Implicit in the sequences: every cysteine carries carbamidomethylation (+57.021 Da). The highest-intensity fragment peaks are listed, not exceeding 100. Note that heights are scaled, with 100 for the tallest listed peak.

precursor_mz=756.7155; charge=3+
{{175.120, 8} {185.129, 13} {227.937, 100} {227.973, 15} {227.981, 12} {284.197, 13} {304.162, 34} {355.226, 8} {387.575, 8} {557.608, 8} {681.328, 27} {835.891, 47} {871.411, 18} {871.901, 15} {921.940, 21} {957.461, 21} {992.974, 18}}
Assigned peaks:
175.120,y1
185.129,b2
284.197,b3
304.162,y2
681.328,y11 2+
835.891,y14 2+
871.411,y15 2+
921.940,y16 2+
957.461,y17 2+
992.974,y18 2+
Sequence: LAVAATAPPDAPNREEVFDER - strong
Theoretical neutral mass: 2267.1182 Da
Precursor error: +2.8 ppm
Intensity explained: 57%
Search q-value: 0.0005
Neutral mass: 2267.125 Da
Residues the ladder does not order: L1-A2, P8-D10, A11-D19

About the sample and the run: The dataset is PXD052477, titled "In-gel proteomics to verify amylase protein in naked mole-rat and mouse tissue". The study covers Mus musculus and Heterocephalus glaber. The study asks how naked mole-rat hearts handle glycogen under anoxia and whether amylase protein is present in naked mole-rat and mouse organs. Heart, liver and brain homogenates from both species were separated by SDS-PAGE, and bands in the expected amylase size ranges were excised and analysed by proteomics to verify amylase. The sample: extract: in-gel tryptic digest. The protein sample was treated with trypsin for digestion. Data were collected with HCD fragmentation on Orbitrap Exploris 480.